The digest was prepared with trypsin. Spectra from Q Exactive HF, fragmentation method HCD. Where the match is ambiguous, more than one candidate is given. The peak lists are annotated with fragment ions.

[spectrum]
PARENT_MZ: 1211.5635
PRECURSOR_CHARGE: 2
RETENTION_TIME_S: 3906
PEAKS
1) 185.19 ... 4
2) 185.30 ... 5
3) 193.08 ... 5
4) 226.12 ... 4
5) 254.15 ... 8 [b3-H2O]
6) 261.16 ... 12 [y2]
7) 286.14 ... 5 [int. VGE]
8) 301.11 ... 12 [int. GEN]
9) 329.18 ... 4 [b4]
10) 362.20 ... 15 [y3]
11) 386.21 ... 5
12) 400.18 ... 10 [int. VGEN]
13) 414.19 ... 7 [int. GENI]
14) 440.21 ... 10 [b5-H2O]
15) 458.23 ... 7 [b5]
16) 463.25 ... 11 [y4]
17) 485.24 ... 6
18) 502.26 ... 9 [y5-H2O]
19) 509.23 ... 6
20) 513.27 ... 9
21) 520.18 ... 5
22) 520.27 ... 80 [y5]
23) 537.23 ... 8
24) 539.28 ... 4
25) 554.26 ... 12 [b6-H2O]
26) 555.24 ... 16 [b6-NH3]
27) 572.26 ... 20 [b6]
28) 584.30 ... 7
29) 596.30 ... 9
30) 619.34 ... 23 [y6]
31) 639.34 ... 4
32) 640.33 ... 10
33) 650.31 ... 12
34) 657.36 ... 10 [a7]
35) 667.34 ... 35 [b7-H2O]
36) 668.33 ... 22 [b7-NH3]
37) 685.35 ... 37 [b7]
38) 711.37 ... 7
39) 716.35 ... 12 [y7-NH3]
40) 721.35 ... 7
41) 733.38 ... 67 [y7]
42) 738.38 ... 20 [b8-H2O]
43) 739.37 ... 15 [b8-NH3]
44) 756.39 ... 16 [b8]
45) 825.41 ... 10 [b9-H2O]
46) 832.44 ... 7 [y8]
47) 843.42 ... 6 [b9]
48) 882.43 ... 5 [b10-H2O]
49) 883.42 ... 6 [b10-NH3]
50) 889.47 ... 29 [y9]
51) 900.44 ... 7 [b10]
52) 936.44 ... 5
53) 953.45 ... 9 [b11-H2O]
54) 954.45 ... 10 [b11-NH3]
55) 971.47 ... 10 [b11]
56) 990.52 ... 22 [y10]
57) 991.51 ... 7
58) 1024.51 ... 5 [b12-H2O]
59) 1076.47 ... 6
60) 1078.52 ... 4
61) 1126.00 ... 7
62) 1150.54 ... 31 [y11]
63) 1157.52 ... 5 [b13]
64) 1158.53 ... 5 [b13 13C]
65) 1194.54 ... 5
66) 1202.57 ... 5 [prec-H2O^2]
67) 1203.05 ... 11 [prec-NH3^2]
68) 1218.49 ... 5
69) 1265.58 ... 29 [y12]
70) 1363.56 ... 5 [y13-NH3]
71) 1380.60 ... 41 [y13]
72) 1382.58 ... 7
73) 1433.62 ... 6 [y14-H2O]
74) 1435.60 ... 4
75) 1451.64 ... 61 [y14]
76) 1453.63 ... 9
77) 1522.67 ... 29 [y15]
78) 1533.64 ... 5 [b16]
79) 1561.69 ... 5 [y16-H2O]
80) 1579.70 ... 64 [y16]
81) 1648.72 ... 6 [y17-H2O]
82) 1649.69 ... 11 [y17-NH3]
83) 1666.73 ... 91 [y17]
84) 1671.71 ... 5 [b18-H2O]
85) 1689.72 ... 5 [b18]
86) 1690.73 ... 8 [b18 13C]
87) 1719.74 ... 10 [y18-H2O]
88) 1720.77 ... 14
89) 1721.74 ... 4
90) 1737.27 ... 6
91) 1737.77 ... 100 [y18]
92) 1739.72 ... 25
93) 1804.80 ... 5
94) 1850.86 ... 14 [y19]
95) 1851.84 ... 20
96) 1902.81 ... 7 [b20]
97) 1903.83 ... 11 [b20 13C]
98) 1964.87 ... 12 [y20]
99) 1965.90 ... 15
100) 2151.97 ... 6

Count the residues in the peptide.
The peptide is 25 residues long.

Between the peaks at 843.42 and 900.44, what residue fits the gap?
Between the peaks lies a gap of 57.02, matching glycine (G), for which the residue mass is 57.02.

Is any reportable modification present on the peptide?
Yes, the peptide carries carbamidomethylation on C15.

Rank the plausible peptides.
ATVGENIASGAADDC[Carbamidomethyl]TGVNVGTTNK (0.99)

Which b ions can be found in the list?
b4, b5, b6, b7, b8, b9, b10, b11, b13, b16, b18 and b20.

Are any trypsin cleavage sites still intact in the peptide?
The peptide contains none.

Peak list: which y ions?
y2, y3, y4, y5, y6, y7, y8, y9, y10, y11, y12, y13, y14, y15, y16, y17, y18, y19 and y20.